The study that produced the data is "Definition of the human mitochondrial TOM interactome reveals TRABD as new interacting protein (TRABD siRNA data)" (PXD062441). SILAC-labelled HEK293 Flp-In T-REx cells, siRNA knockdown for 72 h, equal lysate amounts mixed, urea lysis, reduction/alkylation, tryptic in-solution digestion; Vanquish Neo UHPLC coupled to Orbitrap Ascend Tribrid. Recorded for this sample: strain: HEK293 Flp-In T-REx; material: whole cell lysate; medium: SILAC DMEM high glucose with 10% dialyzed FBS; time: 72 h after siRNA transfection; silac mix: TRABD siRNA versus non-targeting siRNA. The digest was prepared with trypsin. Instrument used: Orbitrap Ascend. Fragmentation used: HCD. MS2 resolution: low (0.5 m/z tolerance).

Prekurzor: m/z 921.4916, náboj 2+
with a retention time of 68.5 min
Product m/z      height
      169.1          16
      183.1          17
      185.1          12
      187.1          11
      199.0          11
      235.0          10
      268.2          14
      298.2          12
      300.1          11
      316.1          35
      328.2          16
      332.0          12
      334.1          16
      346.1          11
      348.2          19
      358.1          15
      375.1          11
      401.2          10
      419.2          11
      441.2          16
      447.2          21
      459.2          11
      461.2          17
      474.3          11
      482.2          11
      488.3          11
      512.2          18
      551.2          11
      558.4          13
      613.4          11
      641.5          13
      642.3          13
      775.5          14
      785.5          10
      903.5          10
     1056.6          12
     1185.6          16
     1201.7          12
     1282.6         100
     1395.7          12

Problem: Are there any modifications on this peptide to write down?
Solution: Yes, it carries carbamidomethylation on C8 and a heavy SILAC label on K16.

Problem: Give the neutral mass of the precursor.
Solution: 1840.969 Da. Working: subtract the proton mass 1.00728 from the m/z, then multiply by 2.

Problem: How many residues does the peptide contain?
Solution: The peptide is 16 residues long.

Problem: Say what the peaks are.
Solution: 169.1 [b_2-H2O], 187.1 [b_2], 268.2 [y_2], 316.1 [b_3-H2O], 334.1 [b_3], 419.2 [a_4], 447.2 [b_4], 613.4 [y_5], 642.3 [y_11(2+)], 1056.6 [y_9], 1185.6 [y_10], 1282.6 [y_11], 1395.7 [y_12]

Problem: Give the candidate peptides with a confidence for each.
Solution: VSFLIPEC(+57.02)GILSEELK(+8.01) 99%

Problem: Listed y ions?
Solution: y2, y5, y9, y10, y11 and y12.

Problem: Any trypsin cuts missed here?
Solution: None present.

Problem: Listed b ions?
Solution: b2, b3 and b4.